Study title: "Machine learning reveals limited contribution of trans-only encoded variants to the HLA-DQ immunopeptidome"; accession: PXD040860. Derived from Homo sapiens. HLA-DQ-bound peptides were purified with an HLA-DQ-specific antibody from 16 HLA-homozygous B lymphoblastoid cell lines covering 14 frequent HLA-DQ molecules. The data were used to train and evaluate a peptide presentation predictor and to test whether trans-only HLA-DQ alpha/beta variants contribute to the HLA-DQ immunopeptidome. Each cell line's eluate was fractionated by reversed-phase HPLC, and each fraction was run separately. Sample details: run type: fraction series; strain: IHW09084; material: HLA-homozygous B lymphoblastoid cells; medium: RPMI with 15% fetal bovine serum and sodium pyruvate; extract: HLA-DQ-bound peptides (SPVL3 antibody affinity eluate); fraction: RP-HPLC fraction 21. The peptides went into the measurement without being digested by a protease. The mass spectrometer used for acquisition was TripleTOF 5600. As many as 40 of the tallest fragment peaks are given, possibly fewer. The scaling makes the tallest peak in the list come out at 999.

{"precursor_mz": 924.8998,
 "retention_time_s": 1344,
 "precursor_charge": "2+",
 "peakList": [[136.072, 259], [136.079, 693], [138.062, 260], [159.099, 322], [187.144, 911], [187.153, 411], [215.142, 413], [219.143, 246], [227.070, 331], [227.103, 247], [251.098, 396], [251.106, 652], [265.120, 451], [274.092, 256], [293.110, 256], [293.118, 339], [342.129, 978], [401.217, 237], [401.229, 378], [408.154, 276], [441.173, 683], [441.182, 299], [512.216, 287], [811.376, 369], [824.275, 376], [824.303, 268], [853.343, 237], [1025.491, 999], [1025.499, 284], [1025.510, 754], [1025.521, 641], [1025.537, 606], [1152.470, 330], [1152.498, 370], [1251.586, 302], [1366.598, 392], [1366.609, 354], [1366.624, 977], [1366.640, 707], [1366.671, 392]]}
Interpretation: TIWLAHSTDPEDYEDG
Probability correct: 0.90
Other contenders: n/a
PTMs: none; Elemental formula: C81H113N19O31; Calculated monoisotopic mass: 1847.7850 Da; Intensity explained: 31%; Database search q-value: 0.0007; Source protein: Sortilin (SORT1, Q99523); Residues: 618-633; Protein's organism: Homo sapiens; Order not fixed by the main ion series: T1-I2, L4-D9, P10-E11, Y13-G16
What each peak is: 824.30 -> y7; 215.14 -> b2 +TI; 401.22 -> b3 +W; 1025.51 -> b9; 1251.59 -> b11 +PE; 1366.62 -> b12 +D; 187.14 -> a2; 342.13 -> internal DPE; 441.17 -> internal HSTD